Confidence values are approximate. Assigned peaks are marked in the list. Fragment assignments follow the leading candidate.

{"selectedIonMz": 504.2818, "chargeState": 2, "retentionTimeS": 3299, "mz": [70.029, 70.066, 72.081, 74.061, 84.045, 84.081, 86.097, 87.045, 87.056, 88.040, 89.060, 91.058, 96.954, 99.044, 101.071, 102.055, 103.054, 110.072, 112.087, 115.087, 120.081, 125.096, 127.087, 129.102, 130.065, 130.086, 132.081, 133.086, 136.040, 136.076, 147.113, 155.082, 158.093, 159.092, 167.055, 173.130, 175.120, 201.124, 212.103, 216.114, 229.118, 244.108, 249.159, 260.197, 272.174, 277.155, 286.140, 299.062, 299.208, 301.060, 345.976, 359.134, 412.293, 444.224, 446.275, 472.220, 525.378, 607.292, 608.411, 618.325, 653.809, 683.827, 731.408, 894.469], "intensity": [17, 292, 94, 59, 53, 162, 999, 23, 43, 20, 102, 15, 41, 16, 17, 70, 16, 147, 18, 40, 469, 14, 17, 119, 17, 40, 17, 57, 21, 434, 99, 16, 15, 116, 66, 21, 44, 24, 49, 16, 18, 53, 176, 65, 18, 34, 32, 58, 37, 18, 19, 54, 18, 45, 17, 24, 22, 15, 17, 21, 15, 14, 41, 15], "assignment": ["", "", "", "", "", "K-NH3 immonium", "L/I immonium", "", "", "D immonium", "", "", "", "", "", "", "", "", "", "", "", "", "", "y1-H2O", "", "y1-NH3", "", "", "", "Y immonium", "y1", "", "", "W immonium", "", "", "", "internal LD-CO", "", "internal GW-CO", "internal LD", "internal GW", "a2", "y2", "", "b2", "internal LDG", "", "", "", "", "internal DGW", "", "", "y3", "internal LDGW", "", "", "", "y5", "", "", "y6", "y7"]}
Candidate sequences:
#1 IYLDGWLK (confident)
PTMs: none
Molecular formula: C50H74N10O12
Theoretical neutral mass: 1006.5488 Da
Cleavages seen: 6 of 7
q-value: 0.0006
Precursor neutral mass: 1006.549 Da
Residues the ladder does not order: D4-G5

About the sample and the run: Cleavage enzyme: trypsin. Fragmentation type: HCD.